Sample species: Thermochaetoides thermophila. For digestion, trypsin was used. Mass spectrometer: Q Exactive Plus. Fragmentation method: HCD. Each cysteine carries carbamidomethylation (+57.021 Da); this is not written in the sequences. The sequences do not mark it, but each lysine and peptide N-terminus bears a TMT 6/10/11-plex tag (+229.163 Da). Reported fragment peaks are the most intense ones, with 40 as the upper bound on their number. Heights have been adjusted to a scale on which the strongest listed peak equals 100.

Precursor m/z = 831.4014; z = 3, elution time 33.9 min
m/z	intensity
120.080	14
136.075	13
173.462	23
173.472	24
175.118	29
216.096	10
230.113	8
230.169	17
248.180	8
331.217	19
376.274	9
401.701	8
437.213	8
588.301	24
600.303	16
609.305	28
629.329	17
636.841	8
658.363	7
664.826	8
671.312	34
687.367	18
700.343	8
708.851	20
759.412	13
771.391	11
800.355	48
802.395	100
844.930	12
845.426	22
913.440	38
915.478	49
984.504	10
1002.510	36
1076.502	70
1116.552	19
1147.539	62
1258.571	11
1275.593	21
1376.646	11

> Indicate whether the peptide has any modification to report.
No reportable modification.

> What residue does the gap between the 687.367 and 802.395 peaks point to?
A difference of 115.028 is observed; it matches aspartate (D), residue mass 115.027.

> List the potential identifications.
1. TPCVDLSNTQAYIEAYFDR (confidence 99%)

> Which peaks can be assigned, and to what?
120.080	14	Imm-F
136.075	13	Imm-Y
173.462	23	unknown
173.472	24	unknown
175.118	29	y1
216.096	10	internal-NT
230.113	8	internal-TQ
230.169	17	whole tag
248.180	8	unknown
331.217	19	b1
376.274	9	unknown
401.701	8	unknown
437.213	8	y3
588.301	24	b3
600.303	16	unknown
609.305	28	unknown
629.329	17	unknown
636.841	8	unknown
658.363	7	unknown
664.826	8	unknown
671.312	34	y5
687.367	18	b4
700.343	8	unknown
708.851	20	unknown
759.412	13	unknown
771.391	11	unknown
800.355	48	y6
802.395	100	b5
844.930	12	unknown
845.426	22	unknown
913.440	38	y7
915.478	49	b6
984.504	10	b7-H2O
1002.510	36	b7
1076.502	70	y8
1116.552	19	b8
1147.539	62	y9
1258.571	11	y10-NH3
1275.593	21	y10
1376.646	11	y11

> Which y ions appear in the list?
y1, y3, y5, y6, y7, y8, y9, y10 and y11.

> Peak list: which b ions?
b1, b3, b4, b5, b6, b7 and b8.

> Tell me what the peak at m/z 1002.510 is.
Peak m/z 1002.510 -> b7: the first 7 residues (TPCVDLS), charge 1+.